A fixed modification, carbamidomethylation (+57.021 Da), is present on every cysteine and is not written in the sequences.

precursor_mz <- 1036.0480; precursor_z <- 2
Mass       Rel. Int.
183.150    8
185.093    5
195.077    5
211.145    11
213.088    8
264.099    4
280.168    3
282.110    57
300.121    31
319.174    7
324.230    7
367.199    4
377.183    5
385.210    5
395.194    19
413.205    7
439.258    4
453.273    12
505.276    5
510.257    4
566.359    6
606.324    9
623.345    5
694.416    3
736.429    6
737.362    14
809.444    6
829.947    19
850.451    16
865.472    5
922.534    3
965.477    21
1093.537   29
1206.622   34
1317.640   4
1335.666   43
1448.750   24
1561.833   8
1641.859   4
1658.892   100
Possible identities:
1. DPSLPLLELQDIMTSVSGR - 99%
Calculated mass: 2070.0667 Da | Bonds covered: 14 of 18 | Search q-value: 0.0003 | Protein match: Acetyl-CoA carboxylase 1 (ACACA, Q13085) | Taxon: Homo sapiens | Observed mass: 2070.081 Da
Matched peaks: 1658.89 [y15] | 282.11 [b3-H2O] | 1335.67 [y12] | 1206.62 [y11] | 300.12 [b3] | 1093.54 [y10] | 1448.75 [y13] | 965.48 [y9] | 395.19 [b4-H2O] | 829.95 [y15^2] | 850.45 [y8] | 737.36 [y7] | 453.27 [internal-PLLE] | 211.15 [internal-LP] | 606.32 [y6] | 213.09 [b2] | 183.15 [internal-LP-CO] | 1561.83 [y14] | 324.23 [internal-LPL] | 413.21 [b4] | 319.17 [y3] | 566.36 [internal-PLLEL] | 736.43 [b7] | 505.28 [y5] | 195.08 [b2-H2O] | 385.21 [a4] | 623.35 [b6] | 185.09 [a2] | 865.47 [b8] | 510.26 [b5] | 1641.86 [y15-NH3] | 694.42 [internal-PLLELQ]

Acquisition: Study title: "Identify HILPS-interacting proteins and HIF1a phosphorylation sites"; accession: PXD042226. Species sampled: Homo sapiens. The digesting enzyme was trypsin. Recorded with HCD fragmentation (instrument: Q Exactive).